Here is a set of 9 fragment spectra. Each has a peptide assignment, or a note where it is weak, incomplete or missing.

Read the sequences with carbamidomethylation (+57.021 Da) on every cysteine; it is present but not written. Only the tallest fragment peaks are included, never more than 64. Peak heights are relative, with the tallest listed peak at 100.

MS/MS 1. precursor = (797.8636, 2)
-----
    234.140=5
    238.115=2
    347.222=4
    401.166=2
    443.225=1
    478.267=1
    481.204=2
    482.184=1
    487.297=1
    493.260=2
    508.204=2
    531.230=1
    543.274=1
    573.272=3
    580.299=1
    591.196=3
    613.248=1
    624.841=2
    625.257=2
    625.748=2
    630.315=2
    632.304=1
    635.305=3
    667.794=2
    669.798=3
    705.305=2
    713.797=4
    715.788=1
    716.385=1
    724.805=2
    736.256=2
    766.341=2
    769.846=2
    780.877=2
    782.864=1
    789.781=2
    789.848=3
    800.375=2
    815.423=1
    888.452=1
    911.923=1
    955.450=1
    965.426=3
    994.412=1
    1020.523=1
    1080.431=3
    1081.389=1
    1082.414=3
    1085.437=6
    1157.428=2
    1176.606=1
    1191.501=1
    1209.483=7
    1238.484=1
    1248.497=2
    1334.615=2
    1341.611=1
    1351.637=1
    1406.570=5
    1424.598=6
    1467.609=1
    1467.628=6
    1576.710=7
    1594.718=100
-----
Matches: unknown
Observed mass: 1593.713 Da

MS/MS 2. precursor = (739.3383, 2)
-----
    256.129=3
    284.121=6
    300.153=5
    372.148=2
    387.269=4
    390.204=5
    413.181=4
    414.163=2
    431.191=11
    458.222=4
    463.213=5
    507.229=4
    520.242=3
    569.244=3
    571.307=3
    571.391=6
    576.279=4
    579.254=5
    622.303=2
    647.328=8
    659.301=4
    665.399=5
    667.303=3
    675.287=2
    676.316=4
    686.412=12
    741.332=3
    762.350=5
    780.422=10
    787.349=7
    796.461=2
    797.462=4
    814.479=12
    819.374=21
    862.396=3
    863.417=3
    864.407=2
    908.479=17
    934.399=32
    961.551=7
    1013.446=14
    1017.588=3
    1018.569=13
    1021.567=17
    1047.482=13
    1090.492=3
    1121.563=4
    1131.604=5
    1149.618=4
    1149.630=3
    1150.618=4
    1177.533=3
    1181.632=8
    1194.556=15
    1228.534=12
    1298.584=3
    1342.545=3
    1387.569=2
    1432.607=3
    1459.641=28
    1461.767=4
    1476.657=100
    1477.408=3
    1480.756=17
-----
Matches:
#1 (+26.02)-EQFLDGDAWTNR (prob. 80%)
#2 other (prob. 20%)
Observed mass: 1476.662 Da
Annotated peaks: 390.20 [y3] | 576.28 [y4] | 647.33 [y5] | 762.35 [y6] | 819.37 [y7] | 934.40 [y8] | 1047.48 [y9] | 1194.56 [y10] | 284.12 [b2] | 431.19 [b3] | 659.30 [b5] | 1177.53 [y10-NH3] | 413.18 [b3-H2O] | 414.16 [b3-NH3] | 256.13 [a2]

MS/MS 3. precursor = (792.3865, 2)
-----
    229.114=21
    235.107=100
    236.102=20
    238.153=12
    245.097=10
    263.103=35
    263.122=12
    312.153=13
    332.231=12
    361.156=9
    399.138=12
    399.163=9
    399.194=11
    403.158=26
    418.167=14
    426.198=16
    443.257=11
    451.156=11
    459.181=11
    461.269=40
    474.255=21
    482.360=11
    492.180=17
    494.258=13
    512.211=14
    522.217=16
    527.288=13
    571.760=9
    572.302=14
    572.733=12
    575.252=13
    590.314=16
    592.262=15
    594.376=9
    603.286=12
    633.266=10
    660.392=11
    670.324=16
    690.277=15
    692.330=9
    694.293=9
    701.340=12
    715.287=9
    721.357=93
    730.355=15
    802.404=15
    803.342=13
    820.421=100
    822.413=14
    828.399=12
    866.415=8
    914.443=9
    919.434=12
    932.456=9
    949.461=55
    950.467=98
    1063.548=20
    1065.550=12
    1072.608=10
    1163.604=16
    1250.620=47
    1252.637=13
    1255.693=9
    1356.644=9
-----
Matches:
#1 DFASTIEVMEEGKK (prob. 99%)
Matched intensity: 47% | Bonds covered: 10 of 13 | Observed mass: 1582.758 Da | Order not shown by the fragments: D1-F2, G12-K14
Annotated peaks: 332.23 [y3] | 461.27 [y4] | 590.31 [y5] | 721.36 [y6] | 820.42 [y7] | 949.46 [y8] | 1163.60 [y10] | 1250.62 [y11] | 263.10 [b2] | 522.22 [b5] | 443.26 [y4-H2O] | 572.30 [y5-H2O] | 802.40 [y7-H2O] | 932.46 [y8-NH3] | 403.16 [b4-H2O] | 235.11 [a2]

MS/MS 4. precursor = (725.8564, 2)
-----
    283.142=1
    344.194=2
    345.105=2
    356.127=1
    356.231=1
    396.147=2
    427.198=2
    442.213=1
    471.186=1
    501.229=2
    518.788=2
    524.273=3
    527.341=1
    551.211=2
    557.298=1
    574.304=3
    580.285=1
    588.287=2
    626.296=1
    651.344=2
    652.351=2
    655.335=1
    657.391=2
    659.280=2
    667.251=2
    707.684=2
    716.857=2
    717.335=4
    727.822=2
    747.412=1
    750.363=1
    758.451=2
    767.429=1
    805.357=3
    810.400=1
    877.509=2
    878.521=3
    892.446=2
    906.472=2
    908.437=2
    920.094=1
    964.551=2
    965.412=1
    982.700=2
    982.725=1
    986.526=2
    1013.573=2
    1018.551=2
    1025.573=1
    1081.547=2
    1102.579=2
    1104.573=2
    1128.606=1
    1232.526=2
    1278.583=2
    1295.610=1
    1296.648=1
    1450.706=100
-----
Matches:
#1 ANDDIIVNWVNR with a sodium ion in place of a proton (+21.982 Da) (unlocalised) (prob. 40%)
#2 other (prob. 60%)
Observed mass: 1449.698 Da
Annotated peaks: 574.30 [y4] | 1013.57 [y8] | 1128.61 [y9] | 551.21 [b5] | 716.86 [p-H2O(2+)] | 717.34 [p-NH3(2+)] | 1450.71 [p]

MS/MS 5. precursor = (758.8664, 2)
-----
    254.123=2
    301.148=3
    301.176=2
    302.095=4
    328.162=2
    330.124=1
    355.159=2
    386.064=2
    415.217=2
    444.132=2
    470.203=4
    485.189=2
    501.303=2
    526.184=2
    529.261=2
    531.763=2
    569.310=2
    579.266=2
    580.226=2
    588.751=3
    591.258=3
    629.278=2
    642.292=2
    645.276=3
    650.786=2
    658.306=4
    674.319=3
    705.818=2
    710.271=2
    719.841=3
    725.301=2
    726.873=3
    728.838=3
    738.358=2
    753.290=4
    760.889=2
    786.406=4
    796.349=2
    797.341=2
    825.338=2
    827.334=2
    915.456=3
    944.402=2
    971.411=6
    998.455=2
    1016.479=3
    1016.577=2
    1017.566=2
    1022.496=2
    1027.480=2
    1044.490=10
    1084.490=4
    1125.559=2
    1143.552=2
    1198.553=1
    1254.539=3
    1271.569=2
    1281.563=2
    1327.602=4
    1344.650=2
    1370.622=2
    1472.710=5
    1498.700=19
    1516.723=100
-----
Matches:
#1 TASNVEEAFINTAK, carrying a sodium ion in place of a proton (+21.982 Da) at an undetermined site (prob. 90%)
Observed mass: 1515.718 Da
Annotated peaks: 915.46 [y8] | 1044.49 [y9] | 1143.55 [y10] | 1344.65 [y12] | 753.29 [b7] | 971.41 [b9] | 1084.49 [b10] | 1198.55 [b11] | 1370.62 [b13] | 1027.48 [y9-NH3] | 1125.56 [y10-H2O] | 1327.60 [y12-NH3] | 1281.56 [b12-H2O] | 1516.72 [p]

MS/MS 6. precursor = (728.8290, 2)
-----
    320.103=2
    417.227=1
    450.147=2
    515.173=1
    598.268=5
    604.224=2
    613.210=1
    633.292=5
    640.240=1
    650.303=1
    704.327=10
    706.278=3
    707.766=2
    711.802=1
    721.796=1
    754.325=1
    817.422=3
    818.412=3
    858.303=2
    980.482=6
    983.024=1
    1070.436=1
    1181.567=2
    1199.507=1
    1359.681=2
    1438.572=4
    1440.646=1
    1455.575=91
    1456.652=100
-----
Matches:
#1 M(+15.99)FAE(-18.01)YLASENQR (prob. 40%)
#2 other (prob. 60%)
Observed mass: 1455.643 Da
Annotated peaks: 417.23 [y3] | 633.29 [y5] | 704.33 [y6] | 817.42 [y7] | 980.48 [y8] | 640.24 [b5] | 1456.65 [p]

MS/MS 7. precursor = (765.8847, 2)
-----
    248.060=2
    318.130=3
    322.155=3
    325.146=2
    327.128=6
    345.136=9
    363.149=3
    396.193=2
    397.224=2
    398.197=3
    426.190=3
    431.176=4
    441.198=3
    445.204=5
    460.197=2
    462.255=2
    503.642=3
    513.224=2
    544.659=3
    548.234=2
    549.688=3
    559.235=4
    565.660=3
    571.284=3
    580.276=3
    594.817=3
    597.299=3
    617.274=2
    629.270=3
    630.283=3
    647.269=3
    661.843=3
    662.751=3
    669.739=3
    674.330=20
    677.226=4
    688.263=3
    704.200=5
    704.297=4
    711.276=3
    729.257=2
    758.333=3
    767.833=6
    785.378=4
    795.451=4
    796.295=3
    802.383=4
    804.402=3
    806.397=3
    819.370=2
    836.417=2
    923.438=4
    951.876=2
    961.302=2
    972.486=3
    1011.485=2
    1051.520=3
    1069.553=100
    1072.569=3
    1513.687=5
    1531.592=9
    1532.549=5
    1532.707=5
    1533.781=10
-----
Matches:
#1 STSSVPAVQPDVESK (prob. 80%)
#2 other (prob. 20%)
Observed mass: 1529.755 Da
Annotated peaks: 462.26 [y4] | 674.33 [y6] | 802.38 [y7] | 972.49 [y9] | 1069.55 [y10] | 363.15 [b4] | 785.38 [y7-NH3] | 345.14 [b4-H2O] | 1051.52 [b11-H2O] | 431.18 [internal DVES] | 441.20 [internal PDVE]

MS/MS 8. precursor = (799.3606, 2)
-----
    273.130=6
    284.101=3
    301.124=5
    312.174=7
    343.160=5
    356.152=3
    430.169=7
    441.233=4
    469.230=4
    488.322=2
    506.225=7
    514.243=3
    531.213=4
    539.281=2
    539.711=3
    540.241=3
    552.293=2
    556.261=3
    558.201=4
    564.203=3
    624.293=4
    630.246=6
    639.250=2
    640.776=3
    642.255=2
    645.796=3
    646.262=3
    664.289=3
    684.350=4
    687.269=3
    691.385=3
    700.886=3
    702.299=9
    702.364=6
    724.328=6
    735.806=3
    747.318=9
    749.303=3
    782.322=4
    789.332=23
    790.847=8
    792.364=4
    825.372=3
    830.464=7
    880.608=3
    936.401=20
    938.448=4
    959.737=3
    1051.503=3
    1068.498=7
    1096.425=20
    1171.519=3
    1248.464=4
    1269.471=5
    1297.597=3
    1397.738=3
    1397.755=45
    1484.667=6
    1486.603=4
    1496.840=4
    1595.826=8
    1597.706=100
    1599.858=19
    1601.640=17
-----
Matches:
#1 NWETEITTQPDGGK with a sodium ion in place of a proton (+21.982 Da); the site is not settled (prob. 40%)
#2 other (prob. 60%)
Observed mass: 1596.707 Da
Annotated peaks: 724.33 [y7] | 825.37 [y8] | 938.45 [y9] | 1297.60 [y12] | 301.12 [b2] | 430.17 [b3] | 531.21 [b4] | 640.78 [y12-NH3(2+)] | 284.10 [b2-NH3] | 642.26 [b5-H2O] | 273.13 [a2] | 790.85 [p-NH3(2+)] | 1597.71 [p]

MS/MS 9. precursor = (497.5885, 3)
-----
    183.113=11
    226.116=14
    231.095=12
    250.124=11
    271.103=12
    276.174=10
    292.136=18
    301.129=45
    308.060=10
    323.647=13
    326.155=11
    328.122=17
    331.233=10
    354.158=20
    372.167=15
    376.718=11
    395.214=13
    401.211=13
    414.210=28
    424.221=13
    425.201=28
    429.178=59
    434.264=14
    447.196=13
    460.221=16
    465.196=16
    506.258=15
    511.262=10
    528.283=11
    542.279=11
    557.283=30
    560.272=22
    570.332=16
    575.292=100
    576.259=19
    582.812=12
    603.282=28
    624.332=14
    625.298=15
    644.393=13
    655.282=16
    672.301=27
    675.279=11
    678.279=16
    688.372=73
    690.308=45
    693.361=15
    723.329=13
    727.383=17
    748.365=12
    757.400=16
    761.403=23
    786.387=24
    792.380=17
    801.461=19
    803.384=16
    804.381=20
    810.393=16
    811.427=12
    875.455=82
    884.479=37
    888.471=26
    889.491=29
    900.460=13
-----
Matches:
#1 DKT(-18.01)EFSIIHYAGK (prob. 45%)
#2 D(-18.01)KTEFSIIHYAGK (prob. 25%)
#3 DKTE(-18.01)FSIIHYAGK (prob. 15%)
#4 other (prob. 15%)
Observed mass: 1489.744 Da
Annotated peaks (first sequence): 575.29 [y5] | 688.37 [y6] | 801.46 [y7] | 582.81 [y10(2+)] | 624.33 [y11(2+)] | 603.28 [b5] | 690.31 [b6] | 803.38 [b7] | 226.12 [b2-H2O] | 672.30 [b6-H2O] | 372.17 [internal HYA] | 414.21 [internal IHY]

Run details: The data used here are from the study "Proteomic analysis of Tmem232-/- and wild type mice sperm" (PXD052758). Species sampled: Mus musculus. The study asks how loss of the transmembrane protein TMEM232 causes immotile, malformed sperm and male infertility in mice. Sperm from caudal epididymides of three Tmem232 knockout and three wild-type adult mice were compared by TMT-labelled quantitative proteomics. The peptides come from proteins digested with trypsin. Instrument | timsTOF Pro. Fragment m/z values are singly charged equivalents where a charge could be assigned, and as recorded otherwise.